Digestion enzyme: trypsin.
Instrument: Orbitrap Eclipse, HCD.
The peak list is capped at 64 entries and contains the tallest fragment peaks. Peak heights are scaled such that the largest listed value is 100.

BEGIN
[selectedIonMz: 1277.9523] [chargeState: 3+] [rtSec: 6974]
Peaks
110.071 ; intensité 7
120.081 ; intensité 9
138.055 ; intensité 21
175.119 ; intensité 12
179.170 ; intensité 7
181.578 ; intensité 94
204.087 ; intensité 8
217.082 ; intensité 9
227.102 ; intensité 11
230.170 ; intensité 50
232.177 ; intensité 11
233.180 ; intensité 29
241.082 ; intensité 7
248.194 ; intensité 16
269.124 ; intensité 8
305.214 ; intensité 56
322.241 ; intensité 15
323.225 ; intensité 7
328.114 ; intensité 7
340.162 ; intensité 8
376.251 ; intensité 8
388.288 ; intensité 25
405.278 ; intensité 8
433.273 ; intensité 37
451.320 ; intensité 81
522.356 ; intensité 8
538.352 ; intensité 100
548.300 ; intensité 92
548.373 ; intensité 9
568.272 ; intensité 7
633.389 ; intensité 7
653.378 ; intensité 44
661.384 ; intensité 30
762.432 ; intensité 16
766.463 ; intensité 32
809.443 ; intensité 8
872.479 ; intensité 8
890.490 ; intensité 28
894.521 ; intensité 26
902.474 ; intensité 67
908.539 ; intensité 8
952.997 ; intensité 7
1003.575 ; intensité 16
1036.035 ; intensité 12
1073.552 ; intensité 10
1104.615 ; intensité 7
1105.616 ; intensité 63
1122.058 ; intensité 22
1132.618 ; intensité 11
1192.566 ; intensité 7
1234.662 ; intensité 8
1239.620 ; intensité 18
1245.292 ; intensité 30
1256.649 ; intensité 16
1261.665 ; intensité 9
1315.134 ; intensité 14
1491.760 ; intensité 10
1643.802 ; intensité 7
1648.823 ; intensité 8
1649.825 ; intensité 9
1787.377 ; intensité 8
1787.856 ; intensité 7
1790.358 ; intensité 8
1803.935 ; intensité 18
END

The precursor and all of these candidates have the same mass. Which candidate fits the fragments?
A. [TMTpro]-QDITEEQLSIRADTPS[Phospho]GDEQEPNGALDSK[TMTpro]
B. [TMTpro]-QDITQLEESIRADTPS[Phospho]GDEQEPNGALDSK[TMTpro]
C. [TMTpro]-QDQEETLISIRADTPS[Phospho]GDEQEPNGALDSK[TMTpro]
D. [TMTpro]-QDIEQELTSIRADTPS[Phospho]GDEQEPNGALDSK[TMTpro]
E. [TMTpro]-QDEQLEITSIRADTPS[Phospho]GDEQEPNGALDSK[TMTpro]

Best fit: B
A count of matched b and y ions gives 17 for A, 20 for B, 15 for C, 16 for D and 15 for E.

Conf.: 85%
Not ruled out: [TMTpro]-QDITQLEESIRADT[Phospho]PSGDEQEPNGALDSK[TMTpro] (prob. 15%)
What each peak is under the best match: 451.320: y1, 538.352: y2, 653.378: y3, 766.463: y4, 894.521: y6, 1105.616: y8, 1234.662: y9, 1491.760: y11, 433.273: b1, 548.300: b2, 661.384: b3, 762.432: b4, 890.490: b5, 1003.575: b6, 1132.618: b7, 1261.665: b8, 809.443: b11^2, 1803.935: b13, 902.474: b13^2, 952.997: b14^2, 872.479: b5-H2O, 1036.035: b16-H3PO4^2, 1122.058: b18-H3PO4^2, 1315.134: b21-H3PO4^2, 405.278: a1, 633.389: a3, 1104.615: a7, 1245.292: precursor-H3PO4^3, 217.082: internal ES, 227.102: internal EP, 269.124: internal PNG, 340.162: internal PNGA, 568.272: internal PNGALD, 305.214: cleaved tag